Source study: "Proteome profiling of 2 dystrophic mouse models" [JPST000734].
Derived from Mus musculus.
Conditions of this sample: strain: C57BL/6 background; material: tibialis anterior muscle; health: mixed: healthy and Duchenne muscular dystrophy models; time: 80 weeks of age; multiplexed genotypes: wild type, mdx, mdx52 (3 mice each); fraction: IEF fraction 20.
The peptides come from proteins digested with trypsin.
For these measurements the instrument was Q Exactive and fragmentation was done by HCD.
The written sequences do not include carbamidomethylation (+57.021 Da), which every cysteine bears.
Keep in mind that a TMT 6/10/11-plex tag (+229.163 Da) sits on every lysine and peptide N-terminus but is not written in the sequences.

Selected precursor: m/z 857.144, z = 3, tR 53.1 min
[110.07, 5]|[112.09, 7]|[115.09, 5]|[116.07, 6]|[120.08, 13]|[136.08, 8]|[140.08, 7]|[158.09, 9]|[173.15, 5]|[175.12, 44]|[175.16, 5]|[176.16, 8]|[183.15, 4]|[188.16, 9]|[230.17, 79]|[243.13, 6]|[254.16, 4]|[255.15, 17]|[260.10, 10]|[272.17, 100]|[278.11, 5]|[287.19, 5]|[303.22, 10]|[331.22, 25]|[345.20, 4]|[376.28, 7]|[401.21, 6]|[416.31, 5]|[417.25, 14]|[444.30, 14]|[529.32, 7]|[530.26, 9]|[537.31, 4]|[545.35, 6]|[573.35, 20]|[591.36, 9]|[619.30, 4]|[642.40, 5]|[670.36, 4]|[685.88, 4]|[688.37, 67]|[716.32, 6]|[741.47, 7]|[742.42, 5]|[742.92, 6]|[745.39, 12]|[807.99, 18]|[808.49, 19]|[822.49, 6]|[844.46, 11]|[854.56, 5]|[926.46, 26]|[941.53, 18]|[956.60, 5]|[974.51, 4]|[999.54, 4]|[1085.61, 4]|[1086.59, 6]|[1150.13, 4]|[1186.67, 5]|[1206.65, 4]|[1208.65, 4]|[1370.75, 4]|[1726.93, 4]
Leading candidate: TLEN(deam)GVLELSKPLGEEEPR
Confidence: 0.99
Alternatives: none
Elemental formula: C107[13C]8H191N25[15N]2O38 | Calculated mass: 2568.4052 Da | Bond coverage: 14 of 18 | Protein's organism: Mus musculus | Measured neutral mass: 2568.410 Da
Marked peaks: 112.09: immonium R-NH3, 158.09: y1-NH3, 175.12: y1, 230.17: cleaved tag, 243.13: int(LE), 254.16: y2-H2O, 255.15: y2-NH3, 272.17: y2, 303.22: a1, 331.22: b1, 401.21: y3, 416.31: a2, 444.30: b2, 530.26: y4, 545.35: a3, 573.35: b3, 670.36: b4-H2O, 685.88: y10²⁺, 688.37: b4, 716.32: y6, 742.42: y11²⁺, 742.92: y11²⁺+i, 745.39: b5, 822.49: b11²⁺, 844.46: b6, 926.46: y8, 941.53: y15²⁺, 1086.59: b8, 1370.75: y10